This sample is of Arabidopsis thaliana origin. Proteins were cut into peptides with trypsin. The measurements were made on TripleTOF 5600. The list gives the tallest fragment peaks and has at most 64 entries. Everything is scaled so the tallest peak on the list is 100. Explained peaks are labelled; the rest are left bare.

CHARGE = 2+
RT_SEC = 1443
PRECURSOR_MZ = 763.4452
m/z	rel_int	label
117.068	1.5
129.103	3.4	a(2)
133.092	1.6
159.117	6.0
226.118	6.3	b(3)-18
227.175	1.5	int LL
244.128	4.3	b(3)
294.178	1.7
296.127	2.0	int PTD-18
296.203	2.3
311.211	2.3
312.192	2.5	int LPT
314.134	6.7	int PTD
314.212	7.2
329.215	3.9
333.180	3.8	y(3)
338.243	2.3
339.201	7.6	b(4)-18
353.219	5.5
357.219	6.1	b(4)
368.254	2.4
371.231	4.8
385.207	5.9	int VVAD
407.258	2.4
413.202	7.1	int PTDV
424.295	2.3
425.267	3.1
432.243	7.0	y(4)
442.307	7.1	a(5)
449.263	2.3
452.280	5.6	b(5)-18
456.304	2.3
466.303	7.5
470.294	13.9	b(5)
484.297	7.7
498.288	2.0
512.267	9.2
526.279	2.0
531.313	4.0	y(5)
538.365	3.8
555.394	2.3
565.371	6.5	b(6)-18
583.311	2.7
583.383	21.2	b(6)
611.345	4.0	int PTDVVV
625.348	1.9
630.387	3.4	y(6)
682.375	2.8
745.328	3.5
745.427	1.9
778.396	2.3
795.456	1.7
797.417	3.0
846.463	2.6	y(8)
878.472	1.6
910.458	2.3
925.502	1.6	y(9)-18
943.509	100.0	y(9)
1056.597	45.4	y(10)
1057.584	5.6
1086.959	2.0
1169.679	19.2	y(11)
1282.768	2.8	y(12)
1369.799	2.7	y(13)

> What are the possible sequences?
GVSLLLPTDVVVADK (confidence 0.99)

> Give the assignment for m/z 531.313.
The peak at m/z 531.313 comes from y(5), that is, the last 5 residues (VVADK), charge 1+.